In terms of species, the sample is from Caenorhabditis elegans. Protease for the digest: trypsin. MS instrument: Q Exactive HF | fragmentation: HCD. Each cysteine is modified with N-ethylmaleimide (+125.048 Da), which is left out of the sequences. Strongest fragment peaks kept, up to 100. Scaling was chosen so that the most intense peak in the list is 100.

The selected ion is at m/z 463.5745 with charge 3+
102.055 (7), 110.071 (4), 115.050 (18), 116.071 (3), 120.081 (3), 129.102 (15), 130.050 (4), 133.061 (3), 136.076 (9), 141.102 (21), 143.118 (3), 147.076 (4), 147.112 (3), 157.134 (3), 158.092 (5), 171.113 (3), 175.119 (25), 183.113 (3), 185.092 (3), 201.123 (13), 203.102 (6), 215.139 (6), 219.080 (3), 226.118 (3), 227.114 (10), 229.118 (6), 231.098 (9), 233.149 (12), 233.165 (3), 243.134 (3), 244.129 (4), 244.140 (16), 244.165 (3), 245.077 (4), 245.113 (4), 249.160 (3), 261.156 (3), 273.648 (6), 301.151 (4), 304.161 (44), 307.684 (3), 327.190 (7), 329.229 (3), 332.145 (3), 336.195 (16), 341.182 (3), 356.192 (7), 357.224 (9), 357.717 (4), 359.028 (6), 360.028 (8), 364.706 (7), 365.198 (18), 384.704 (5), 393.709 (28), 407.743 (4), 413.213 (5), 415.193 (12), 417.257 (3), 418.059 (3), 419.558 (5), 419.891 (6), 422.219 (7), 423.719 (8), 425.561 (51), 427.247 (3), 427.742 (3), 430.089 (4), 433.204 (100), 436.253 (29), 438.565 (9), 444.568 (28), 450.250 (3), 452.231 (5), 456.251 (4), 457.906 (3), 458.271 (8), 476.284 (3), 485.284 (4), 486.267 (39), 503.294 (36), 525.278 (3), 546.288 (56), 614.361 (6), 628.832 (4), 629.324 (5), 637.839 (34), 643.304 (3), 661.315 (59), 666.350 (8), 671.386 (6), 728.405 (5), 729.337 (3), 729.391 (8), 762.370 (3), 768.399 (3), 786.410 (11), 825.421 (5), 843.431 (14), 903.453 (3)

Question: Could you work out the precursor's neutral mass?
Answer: 1387.702 Da, i.e. (m/z − 1.00728) × 3.

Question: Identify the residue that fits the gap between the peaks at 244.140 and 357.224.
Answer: They sit 113.084 apart, and that matches leucine or isoleucine (L/I) (residue mass 113.084).

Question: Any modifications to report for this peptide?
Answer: Yes, it bears a diglycine remnant of ubiquitin on K5.

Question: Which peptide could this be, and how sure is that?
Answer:
#1 SRLEK(gg)DIEER: 99%

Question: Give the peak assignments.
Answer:
mz,ion
102.055,imm(E)
158.092,y1-NH3
175.119,y1
201.123,int(DI-CO)
215.139,int(LE-CO)
227.114,b2-NH3
229.118,int(DI)
243.134,int(LE)
244.140,b2
273.648,y4^2+
304.161,y2
329.229,a3
356.192,b5-NH3^2+
357.224,b3
364.706,b5^2+
413.213,b6-H2O^2+
415.193,y3-H2O
422.219,b6^2+
433.204,y3
452.231,y6^2+
458.271,a4
486.267,b4
546.288,y4
643.304,y5-H2O
661.315,y5
728.405,b5
825.421,b6-H2O
843.431,b6
903.453,y6